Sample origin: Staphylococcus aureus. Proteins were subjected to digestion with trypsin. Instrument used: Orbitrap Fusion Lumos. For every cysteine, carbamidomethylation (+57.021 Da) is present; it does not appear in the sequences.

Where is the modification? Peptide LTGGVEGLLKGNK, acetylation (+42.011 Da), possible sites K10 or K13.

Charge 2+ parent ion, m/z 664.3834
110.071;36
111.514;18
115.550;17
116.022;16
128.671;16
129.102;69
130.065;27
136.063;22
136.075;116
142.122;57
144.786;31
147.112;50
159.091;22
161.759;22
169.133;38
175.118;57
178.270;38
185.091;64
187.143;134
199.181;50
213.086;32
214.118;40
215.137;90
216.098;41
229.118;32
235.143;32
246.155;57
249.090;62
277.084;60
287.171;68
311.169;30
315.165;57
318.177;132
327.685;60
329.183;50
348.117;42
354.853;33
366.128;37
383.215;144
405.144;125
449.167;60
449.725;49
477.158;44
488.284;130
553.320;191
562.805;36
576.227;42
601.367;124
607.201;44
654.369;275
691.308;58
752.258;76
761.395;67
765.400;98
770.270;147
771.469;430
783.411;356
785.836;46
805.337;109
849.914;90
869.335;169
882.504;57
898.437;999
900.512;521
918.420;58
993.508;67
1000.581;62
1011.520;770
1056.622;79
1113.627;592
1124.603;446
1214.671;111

The peptide is LTGGVEGLLK(ac)GNK; the site is K10. With the modification on K10 there is a fit to y1 at 147.112 and y3 at 318.177; with it on K13 there is not.

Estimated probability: 90%
Annotation: 147.112 [y1]; 318.177 [y3]; 488.284 [y4]; 601.367 [y5]; 771.469 [y7]; 900.512 [y8]; 1056.622 [y10]; 1113.627 [y11]; 1214.671 [y12]; 215.137 [b2]; 329.183 [b4]; 129.102 [y1-H2O]; 882.504 [y8-H2O]; 311.169 [b4-H2O]; 187.143 [a2]; 214.118 [int. GGV]; 216.098 [int. TGG]; 315.165 [int. TGGV]